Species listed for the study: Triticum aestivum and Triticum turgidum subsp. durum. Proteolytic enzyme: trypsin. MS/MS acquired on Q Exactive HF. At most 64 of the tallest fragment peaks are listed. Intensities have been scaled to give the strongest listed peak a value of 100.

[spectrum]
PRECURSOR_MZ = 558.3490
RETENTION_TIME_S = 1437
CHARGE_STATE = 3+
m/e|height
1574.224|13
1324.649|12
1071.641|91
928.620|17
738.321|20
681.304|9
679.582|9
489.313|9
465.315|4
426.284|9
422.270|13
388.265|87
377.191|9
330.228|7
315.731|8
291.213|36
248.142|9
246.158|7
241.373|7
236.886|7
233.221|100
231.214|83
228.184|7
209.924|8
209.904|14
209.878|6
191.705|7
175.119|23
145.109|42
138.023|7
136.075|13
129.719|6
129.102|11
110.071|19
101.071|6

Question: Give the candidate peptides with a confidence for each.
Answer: [iTRAQ4plex]-IK[iTRAQ4plex]QQGLDITPK[iTRAQ4plex]
P(correct): 99%
Next best: none

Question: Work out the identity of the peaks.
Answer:
b7	1071.641
y2	388.265
intact tag	145.109
y1	291.213
b5^2+	422.270
y3	489.313
imm(Q)	101.071

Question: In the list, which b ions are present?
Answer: b5 and b7.

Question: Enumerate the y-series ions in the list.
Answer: y1, y2 and y3.

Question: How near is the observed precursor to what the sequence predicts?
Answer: +0.2 ppm, based on a calculated m/z of 558.3489.

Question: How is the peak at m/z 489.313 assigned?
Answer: m/z 489.313 is identified as y3, representing the last 3 residues (TPK), charge 1+.